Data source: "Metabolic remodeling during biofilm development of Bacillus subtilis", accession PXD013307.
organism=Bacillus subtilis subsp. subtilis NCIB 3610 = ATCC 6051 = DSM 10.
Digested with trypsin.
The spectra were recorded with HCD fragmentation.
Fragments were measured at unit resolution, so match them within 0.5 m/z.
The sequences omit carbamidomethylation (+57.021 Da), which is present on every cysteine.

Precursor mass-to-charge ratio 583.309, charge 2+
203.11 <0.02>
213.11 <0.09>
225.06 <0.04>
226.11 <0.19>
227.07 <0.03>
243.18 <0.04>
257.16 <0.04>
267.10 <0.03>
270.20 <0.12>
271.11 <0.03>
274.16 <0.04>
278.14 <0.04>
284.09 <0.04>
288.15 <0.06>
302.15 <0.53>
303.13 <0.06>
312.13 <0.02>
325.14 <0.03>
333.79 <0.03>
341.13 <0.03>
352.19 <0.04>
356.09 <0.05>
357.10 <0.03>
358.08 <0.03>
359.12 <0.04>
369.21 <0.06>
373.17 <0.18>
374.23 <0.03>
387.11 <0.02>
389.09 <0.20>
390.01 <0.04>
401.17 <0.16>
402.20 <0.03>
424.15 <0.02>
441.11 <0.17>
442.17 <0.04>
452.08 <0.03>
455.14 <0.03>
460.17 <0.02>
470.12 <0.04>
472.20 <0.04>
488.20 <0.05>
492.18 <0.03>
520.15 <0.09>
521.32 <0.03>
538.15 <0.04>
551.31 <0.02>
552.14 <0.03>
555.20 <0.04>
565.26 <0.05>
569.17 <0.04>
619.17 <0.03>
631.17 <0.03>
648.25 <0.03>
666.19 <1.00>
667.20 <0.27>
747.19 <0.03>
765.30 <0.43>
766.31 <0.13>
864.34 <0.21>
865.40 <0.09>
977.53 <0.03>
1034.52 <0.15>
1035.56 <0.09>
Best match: MGLVVPQYMK (0.99)
Share of listed intensity explained: 66%
Cleavages seen: 8 of 9
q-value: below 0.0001
Observed mass: 1164.603 Da
Fragment ions:
203.11 <0.02> ?
213.11 <0.09> ?
225.06 <0.04> ?
226.11 <0.19> ?
227.07 <0.03> ?
243.18 <0.04> ?
257.16 <0.04> ?
267.10 <0.03> ?
270.20 <0.12> ?
271.11 <0.03> ?
274.16 <0.04> a3
278.14 <0.04> y2
284.09 <0.04> b3-H2O
288.15 <0.06> ?
302.15 <0.53> b3
303.13 <0.06> ?
312.13 <0.02> ?
325.14 <0.03> ?
333.79 <0.03> ?
341.13 <0.03> ?
352.19 <0.04> ?
356.09 <0.05> ?
357.10 <0.03> ?
358.08 <0.03> ?
359.12 <0.04> ?
369.21 <0.06> ?
373.17 <0.18> a4
374.23 <0.03> ?
387.11 <0.02> ?
389.09 <0.20> ?
390.01 <0.04> ?
401.17 <0.16> b4
402.20 <0.03> b4 isotope
424.15 <0.02> y3-NH3
441.11 <0.17> y3
442.17 <0.04> y3 isotope
452.08 <0.03> ?
455.14 <0.03> ?
460.17 <0.02> ?
470.12 <0.04> ?
472.20 <0.04> a5
488.20 <0.05> ?
492.18 <0.03> ?
520.15 <0.09> ?
521.32 <0.03> ?
538.15 <0.04> ?
551.31 <0.02> ?
552.14 <0.03> y4-NH3
555.20 <0.04> ?
565.26 <0.05> ?
569.17 <0.04> y4
619.17 <0.03> ?
631.17 <0.03> ?
648.25 <0.03> y5-H2O
666.19 <1.00> y5
667.20 <0.27> y5 isotope
747.19 <0.03> ?
765.30 <0.43> y6
766.31 <0.13> y6 isotope
864.34 <0.21> y7
865.40 <0.09> y7 isotope
977.53 <0.03> y8
1034.52 <0.15> y9
1035.56 <0.09> y9 isotope